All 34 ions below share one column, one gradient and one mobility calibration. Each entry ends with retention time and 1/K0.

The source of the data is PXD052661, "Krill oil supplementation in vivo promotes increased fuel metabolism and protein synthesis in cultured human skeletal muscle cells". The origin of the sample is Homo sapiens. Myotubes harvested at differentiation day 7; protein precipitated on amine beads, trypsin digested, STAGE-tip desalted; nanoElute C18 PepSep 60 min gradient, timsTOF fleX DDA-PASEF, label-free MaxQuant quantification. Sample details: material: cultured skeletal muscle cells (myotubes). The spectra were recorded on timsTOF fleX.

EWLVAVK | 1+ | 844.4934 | 27.0 min | 1.224
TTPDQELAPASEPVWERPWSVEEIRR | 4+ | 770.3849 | 35.8 min | 0.895
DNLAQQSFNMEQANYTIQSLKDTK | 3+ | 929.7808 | 36.4 min | 0.999
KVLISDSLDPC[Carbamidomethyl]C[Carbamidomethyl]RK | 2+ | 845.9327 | 17.1 min | 0.978
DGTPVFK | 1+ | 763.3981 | 13.9 min | 1.149
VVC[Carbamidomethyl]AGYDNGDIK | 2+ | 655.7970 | 13.6 min | 0.877
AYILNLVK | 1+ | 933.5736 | 31.4 min | 1.273
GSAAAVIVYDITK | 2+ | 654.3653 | 33.8 min | 0.906
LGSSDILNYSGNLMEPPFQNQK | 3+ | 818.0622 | 44.6 min | 0.864
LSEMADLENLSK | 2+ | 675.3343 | 28.6 min | 0.884
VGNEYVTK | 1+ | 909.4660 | 8.5 min | 1.256
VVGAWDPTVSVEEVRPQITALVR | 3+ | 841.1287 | 46.2 min | 0.957
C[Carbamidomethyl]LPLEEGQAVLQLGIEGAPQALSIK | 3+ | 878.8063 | 56.2 min | 1.015
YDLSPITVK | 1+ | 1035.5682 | 26.5 min | 1.273
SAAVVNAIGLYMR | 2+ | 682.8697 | 36.5 min | 0.890
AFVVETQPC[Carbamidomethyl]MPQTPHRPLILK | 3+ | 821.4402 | 29.2 min | 0.900
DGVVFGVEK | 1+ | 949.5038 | 22.8 min | 1.275
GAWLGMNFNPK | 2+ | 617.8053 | 34.0 min | 0.858
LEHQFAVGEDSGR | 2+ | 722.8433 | 12.9 min | 0.903
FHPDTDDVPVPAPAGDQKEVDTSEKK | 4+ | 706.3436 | 19.6 min | 0.883
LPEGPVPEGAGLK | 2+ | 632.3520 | 23.1 min | 0.890
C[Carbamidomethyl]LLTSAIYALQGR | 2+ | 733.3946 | 43.4 min | 0.918
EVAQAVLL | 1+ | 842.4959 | 33.9 min | 1.211
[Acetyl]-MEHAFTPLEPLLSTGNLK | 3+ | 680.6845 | 52.9 min | 0.881
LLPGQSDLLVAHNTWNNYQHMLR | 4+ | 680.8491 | 37.6 min | 0.857
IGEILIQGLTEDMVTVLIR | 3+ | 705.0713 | 65.2 min | 0.868
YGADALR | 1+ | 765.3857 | 10.9 min | 1.124
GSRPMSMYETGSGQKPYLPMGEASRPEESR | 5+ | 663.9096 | 21.6 min | 0.880
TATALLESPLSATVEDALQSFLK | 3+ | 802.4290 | 65.4 min | 0.951
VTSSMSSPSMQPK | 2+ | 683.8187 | 12.6 min | 0.882
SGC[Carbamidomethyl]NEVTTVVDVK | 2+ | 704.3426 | 20.4 min | 0.904
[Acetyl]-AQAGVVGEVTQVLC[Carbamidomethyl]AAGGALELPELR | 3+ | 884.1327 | 65.5 min | 1.048
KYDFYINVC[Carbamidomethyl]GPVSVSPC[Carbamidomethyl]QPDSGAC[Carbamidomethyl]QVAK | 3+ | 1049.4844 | 35.6 min | 0.948
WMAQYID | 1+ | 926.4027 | 31.1 min | 1.258